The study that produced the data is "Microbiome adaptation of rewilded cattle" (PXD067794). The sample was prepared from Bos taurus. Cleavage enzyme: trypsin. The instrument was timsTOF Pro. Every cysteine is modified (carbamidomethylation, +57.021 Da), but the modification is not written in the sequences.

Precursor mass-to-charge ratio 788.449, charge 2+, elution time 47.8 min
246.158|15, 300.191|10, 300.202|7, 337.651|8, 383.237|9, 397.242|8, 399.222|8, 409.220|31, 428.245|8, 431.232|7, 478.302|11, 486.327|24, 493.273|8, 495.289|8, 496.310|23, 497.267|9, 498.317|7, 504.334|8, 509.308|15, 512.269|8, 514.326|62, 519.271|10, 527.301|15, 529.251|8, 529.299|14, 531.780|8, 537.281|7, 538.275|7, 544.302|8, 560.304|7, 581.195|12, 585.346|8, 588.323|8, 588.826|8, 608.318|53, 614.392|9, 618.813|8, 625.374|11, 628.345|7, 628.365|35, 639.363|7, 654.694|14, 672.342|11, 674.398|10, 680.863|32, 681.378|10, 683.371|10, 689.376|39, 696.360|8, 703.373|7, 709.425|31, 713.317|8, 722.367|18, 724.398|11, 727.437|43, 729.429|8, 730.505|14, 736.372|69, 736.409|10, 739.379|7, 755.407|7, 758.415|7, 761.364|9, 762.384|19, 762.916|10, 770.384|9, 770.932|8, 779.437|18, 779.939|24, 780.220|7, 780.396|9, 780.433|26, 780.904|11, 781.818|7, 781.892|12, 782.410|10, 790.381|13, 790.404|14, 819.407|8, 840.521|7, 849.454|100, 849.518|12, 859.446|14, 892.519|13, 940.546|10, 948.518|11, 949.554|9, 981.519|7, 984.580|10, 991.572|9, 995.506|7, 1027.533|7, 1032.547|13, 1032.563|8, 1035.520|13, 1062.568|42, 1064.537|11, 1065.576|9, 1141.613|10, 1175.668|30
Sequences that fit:
1. VVTTLNVIQAQYAR, probability 99%
Theoretical neutral mass: 1574.8780 Da
Matched intensity: 50%
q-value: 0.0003
Protein match: Unconventional myosin-Ia (MYO1A, P10568)
Location: 329-342
Protein's organism: Bos taurus
Order taken from the database: A13-R14
What each peak is: {"246.158": "y2", "300.191": "b3", "409.220": "y3", "486.327": "a5", "496.310": "b5-H2O", "514.326": "b5", "519.271": "y4-H2O", "531.780": "y9 2+", "537.281": "y4", "588.323": "y10 2+", "588.826": "y10 2+ isotope", "608.318": "y5", "628.365": "b6", "680.863": "y12-NH3 2+", "689.376": "y12 2+", "709.425": "b7-H2O", "727.437": "b7", "736.372": "y6", "779.437": "prec-H2O 2+", "779.939": "prec-NH3 2+", "840.521": "b8", "849.454": "y7", "948.518": "y8", "1062.568": "y9", "1175.668": "y10"}